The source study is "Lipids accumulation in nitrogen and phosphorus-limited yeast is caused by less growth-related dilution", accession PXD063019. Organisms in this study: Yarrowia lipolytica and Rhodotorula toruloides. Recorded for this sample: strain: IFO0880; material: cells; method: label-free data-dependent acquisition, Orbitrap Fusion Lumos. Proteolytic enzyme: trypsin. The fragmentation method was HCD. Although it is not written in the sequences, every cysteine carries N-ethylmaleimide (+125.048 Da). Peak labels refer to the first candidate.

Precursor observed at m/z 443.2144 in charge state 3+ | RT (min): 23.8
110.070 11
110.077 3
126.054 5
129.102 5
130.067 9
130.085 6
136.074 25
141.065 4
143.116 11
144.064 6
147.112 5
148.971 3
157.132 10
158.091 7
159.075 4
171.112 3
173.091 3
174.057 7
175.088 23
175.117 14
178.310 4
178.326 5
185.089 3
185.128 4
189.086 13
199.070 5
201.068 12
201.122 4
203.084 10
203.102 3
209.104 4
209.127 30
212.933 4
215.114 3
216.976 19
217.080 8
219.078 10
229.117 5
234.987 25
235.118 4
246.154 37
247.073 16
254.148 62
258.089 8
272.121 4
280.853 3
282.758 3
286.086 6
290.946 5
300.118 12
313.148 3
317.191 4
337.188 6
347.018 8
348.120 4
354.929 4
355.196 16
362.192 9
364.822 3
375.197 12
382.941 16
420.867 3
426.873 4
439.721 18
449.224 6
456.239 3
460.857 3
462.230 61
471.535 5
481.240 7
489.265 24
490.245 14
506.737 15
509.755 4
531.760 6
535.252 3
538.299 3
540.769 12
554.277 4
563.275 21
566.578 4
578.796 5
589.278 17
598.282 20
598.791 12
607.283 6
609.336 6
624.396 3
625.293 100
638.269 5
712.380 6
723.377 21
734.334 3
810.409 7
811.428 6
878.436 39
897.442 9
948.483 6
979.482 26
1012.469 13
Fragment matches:
147.112,y1
489.265,y5
723.377,y7
362.192,y7++
810.409,y8
897.442,y9
449.224,y9++
1012.469,y10
506.737,y10++
563.275,y11++
598.791,y12++
203.084,b2
129.102,y1-H2O
130.085,y1-NH3
201.122,y2-NH3
554.277,y11-H2O++
175.088,a2
110.070,Imm-H
Candidate: MALDSSPHPSSAK - 99%
Calculated monoisotopic mass: 1326.6238 Da
Precursor error: -1.8 ppm
Explained intensity: 18%
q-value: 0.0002
From protein: Conserved oligomeric Golgi complex subunit 3 (FGENESH: predicted gene_16.12, A0A0K3CRJ6)
Residues: 451-463
Protein's organism: Rhodotorula toruloides
Neutral mass: 1326.621 Da
Specificity: one end was not made by the enzyme
Order taken from the database: P7-H8, P9-A12